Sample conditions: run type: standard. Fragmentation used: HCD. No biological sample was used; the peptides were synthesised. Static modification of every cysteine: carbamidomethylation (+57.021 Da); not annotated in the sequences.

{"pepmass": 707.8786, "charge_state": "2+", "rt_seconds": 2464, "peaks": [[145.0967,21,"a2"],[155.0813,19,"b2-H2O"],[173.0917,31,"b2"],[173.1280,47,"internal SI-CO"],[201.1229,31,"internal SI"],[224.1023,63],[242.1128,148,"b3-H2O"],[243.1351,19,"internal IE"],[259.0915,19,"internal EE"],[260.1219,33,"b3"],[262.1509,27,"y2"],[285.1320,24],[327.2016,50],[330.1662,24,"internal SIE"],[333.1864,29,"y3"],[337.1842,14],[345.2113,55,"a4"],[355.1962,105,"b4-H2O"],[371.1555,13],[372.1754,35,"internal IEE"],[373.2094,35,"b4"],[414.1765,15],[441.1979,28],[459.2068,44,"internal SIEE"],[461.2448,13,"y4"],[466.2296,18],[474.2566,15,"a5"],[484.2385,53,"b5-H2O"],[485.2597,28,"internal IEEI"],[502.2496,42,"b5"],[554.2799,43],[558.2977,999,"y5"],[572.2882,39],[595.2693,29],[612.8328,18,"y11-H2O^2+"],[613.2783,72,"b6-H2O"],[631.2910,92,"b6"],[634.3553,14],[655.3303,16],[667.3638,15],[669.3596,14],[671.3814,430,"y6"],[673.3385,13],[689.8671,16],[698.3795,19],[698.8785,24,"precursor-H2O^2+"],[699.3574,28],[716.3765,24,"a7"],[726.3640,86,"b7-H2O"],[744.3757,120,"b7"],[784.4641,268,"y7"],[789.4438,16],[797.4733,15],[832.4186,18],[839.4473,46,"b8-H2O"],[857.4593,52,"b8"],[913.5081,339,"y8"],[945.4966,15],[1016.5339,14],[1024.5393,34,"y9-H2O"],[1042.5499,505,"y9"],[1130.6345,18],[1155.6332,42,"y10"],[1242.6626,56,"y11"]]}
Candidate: ATSIEEIIPQASR [near certain]
PTMs: none | Molecular formula: C60H103N17O22 | Monoisotopic mass: 1413.7464 Da | Precursor mass error: -2.6 ppm | Share of listed intensity explained: 88% | Cleavages seen: 10 of 12 | Observed mass: 1413.743 Da | Order taken from the database: A1-T2, S12-R13